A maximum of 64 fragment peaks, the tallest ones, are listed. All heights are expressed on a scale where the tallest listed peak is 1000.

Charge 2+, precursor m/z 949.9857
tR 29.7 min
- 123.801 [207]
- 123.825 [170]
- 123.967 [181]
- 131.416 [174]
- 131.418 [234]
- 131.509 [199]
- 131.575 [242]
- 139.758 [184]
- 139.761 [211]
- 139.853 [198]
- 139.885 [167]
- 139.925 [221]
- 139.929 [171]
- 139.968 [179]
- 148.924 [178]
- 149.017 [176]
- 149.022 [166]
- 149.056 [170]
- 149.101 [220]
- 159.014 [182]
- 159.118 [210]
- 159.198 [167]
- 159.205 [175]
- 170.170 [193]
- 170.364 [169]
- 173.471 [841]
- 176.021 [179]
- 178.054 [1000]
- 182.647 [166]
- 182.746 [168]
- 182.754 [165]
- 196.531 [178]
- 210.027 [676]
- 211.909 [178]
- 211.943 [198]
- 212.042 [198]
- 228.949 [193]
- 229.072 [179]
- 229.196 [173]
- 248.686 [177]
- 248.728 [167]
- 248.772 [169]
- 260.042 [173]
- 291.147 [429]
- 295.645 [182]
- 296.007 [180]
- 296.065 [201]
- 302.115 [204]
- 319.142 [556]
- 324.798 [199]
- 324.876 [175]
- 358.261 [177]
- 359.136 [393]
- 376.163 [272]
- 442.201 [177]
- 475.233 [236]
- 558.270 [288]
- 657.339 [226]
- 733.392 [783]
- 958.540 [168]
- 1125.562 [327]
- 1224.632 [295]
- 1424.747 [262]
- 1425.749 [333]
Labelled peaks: 291.147 is a2; 302.115 is b2-NH3; 319.142 is b2; 359.136 is b3-NH3; 376.163 is b3; 475.233 is b4; 558.270 is b5-H2O; 657.339 is b6-H2O; 733.392 is y6; 1125.562 is y9; 1224.632 is y10; 1424.747 is y12; 1425.749 is y12 isotope
Leading candidate: [Carbamidomethyl]-NFGVTVVTYQPFDQVK (confidence 30%)
Precursor neutral mass: 1897.957 Da

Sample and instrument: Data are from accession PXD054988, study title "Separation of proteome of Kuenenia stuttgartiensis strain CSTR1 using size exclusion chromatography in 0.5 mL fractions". The material is from Candidatus Kuenenia stuttgartensis. The sample: run type: fraction series; strain: CSTR1; material: cell extract; extract: size exclusion fraction F17 (0.5 mL); fraction: F17. The protein sample was treated with trypsin for digestion. Acquired on Orbitrap Fusion with HCD.